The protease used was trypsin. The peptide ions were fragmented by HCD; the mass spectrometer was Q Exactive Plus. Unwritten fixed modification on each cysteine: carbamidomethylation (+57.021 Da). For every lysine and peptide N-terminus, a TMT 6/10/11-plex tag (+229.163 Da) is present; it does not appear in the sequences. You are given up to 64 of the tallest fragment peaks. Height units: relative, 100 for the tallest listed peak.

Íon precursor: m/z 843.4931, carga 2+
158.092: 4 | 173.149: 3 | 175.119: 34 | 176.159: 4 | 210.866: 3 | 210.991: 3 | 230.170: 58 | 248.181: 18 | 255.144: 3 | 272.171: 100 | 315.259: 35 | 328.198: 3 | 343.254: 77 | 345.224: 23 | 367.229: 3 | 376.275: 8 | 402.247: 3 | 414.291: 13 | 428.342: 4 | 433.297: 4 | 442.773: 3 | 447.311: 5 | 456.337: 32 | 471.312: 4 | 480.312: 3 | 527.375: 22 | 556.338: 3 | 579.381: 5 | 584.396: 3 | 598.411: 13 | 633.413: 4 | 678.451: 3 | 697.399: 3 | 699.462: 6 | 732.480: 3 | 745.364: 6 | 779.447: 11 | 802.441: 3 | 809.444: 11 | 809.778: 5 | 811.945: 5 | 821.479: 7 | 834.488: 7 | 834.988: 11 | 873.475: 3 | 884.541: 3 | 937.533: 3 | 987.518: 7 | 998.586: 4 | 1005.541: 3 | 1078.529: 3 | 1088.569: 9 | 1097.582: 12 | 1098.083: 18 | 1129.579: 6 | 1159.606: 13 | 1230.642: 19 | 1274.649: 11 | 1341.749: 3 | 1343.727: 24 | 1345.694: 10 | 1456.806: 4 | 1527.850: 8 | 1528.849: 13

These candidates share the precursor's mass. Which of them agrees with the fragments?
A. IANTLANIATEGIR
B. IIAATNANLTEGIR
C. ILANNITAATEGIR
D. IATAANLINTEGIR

B, IIAATNANLTEGIR. b and y ions matched in the spectrum: 7 for A, 17 for B, 9 for C and 8 for D.

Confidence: 0.99
Explained peaks:
| m/z | ion |
|---|---|
| 343.25 | b1 |
| 230.17 | tag ion |
| 315.26 | a1 |
| 175.12 | y1 |
| 456.34 | b2 |
| 1343.73 | y13 |
| 345.22 | y3 |
| 527.38 | b3 |
| 1230.64 | y12 |
| 598.41 | b4 |
| 1159.61 | y11 |
| 834.99 | precursor-H2O^2 iso1 |
| 1088.57 | y10 |
| 834.49 | precursor-H2O^2 |
| 987.52 | y9 |
| 699.46 | b5 |
| 428.34 | a2 |
| 158.09 | y1-NH3 |
| 998.59 | b8 |
| 328.20 | y3-NH3 |
| 884.54 | b7 |
| 1341.75 | b11 |
| 802.44 | y7 |
| 873.48 | y8 |